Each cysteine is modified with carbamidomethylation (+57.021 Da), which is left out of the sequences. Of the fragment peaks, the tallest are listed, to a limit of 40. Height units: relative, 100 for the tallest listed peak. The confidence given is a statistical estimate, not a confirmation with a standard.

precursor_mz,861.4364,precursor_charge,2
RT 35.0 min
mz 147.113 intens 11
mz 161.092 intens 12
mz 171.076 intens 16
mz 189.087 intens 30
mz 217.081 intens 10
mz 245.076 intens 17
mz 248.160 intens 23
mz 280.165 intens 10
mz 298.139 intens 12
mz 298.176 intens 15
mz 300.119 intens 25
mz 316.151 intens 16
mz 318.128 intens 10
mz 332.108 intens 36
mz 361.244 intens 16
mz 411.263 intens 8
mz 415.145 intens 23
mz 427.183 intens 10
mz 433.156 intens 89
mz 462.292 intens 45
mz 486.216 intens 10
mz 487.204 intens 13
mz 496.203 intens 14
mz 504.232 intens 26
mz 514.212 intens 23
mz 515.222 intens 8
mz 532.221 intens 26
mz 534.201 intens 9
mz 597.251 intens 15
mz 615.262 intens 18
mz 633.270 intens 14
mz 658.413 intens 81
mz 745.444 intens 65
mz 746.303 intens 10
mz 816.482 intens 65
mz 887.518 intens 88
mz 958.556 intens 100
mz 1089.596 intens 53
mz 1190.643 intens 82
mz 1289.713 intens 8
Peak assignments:
y1+: 147.113
a2+: 161.092
b2-H2O+: 171.076
b2+: 189.087
internal-SE: 217.081
internal-ED: 245.076
y2+: 248.160
internal-PVT-H2O: 280.165
internal-DVT-H2O: 298.139
internal-PVT: 298.176
b3-H2O+: 300.119
internal-DVT: 316.151
b3+: 318.128
internal-SED: 332.108
y3+: 361.244
internal-PVTL: 411.263
b4-H2O+: 415.145
b4+: 433.156
y4+: 462.292
a5+: 504.232
b5-H2O+: 514.212
b5-H2O+ M+1: 515.222
b5+: 532.221
b6-H2O+: 615.262
b6+: 633.270
y6+: 658.413
y7+: 745.444
b7-H2O+: 746.303
y8+: 816.482
y9+: 887.518
y10+: 958.556
y11+: 1089.596
y12+: 1190.643
y13+: 1289.713
Peptide candidates:
1. TSEDVTMAAASPVTLTK, probability 0.99
Elemental formula: C72H124N18O28S
Calculated monoisotopic mass: 1720.8553 Da
Matched intensity: 94%
Residues whose order the peaks leave open: T1-S2, P12-V13

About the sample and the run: Recorded for this sample: run type: standard; material: synthetic tryptic peptide pool. Instrument used: Orbitrap Fusion ETD. Fragmentation used: HCD. These are synthetic peptides, not a digest.